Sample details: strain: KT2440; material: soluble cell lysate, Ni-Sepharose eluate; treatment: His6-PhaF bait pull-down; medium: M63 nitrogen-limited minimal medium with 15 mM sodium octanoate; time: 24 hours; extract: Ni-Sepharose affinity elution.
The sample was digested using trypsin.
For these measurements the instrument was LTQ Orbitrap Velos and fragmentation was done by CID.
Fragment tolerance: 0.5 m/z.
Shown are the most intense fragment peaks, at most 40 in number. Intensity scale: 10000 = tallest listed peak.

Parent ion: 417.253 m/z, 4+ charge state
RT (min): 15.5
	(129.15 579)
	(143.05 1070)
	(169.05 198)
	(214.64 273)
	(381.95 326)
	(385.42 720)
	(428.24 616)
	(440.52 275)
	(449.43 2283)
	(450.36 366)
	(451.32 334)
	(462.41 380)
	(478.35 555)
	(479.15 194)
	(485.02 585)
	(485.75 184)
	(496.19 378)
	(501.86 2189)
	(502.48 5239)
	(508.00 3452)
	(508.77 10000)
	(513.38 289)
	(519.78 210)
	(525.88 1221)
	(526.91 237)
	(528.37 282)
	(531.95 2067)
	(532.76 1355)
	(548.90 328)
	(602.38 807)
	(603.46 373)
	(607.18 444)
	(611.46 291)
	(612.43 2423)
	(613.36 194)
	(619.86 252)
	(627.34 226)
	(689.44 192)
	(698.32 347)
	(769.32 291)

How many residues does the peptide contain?
18 residues long.

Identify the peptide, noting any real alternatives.
AAATKPAASKAAAKPLAK (prob. 0.99)

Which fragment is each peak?
y4 = 428.24 | y4²⁺ = 214.64 | y6 = 627.34 | y7 = 698.32 | y11²⁺ = 528.37 | y13²⁺ = 612.43 | y16³⁺ = 508.77 | b2 = 143.05 | b14²⁺ = 619.86 | y1-H2O = 129.15 | y9²⁺ or b10²⁺ = 449.43